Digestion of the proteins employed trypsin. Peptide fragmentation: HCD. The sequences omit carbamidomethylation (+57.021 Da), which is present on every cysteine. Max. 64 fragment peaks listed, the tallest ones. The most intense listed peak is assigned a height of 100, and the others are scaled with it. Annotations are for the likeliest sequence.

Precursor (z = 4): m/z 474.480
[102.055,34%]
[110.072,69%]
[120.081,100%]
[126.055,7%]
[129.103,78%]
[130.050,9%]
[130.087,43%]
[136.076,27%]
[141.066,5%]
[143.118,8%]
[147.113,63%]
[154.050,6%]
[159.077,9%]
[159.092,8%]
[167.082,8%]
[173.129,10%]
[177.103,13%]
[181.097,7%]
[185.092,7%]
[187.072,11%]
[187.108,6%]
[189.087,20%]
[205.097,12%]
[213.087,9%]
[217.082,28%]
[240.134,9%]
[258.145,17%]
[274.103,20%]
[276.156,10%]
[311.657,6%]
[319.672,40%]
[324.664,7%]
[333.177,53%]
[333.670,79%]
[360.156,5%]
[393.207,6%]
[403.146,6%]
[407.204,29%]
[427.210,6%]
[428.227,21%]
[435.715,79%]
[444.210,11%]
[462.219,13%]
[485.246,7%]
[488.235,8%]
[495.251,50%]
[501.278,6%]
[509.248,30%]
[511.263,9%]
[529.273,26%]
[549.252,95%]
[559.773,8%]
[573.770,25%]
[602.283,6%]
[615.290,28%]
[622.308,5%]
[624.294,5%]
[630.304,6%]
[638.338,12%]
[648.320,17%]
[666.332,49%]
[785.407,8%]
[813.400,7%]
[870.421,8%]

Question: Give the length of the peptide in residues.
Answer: It has 17 residues.

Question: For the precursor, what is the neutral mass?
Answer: (m/z − 1.00728) × 4 = 1893.891 Da.

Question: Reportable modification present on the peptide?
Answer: No, none.

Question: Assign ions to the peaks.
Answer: 147.113 (y1 +K) | 276.156 (y2 +E) | 333.177 (y3 +G) | 462.219 (y4 +E) | 549.252 (y5 +S) | 648.320 (y6 +V) | 324.664 (y6++) | 615.290 (y11++) | 428.227 (b4) | 529.273 (b5 +T) | 666.332 (b6 +H) | 333.670 (b6++) | 813.400 (b7 +F) | 407.204 (b7++) | 870.421 (b8 +G) | 435.715 (b8++) | 509.248 (b9++ +F) | 573.770 (b10++ +E) | 624.294 (b11++ +T) | 129.103 (y1-H2O) | 130.087 (y1-NH3) | 258.145 (y2-H2O) | 444.210 (y4-H2O) | 630.304 (y6-H2O) | 511.263 (b5-H2O) | 501.278 (a5) | 638.338 (a6) | 785.407 (a7) | 159.077 (EG-CO internal) | 177.103 (FG-CO internal) | 187.072 (EG internal) | 187.108 (VS internal) | 189.087 (SE-CO internal) | 205.097 (FG internal) | 217.082 (SE internal) | 274.103 (SEG internal) | 403.146 (SEGE internal) | 102.055 (imm(E)) | 110.072 (imm(H)) | 120.081 (imm(F))

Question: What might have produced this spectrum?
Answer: RAAETHFGFETVSEGEK
Conf.: 99%

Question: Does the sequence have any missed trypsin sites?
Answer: No cut occurred after R1, so the count is 1.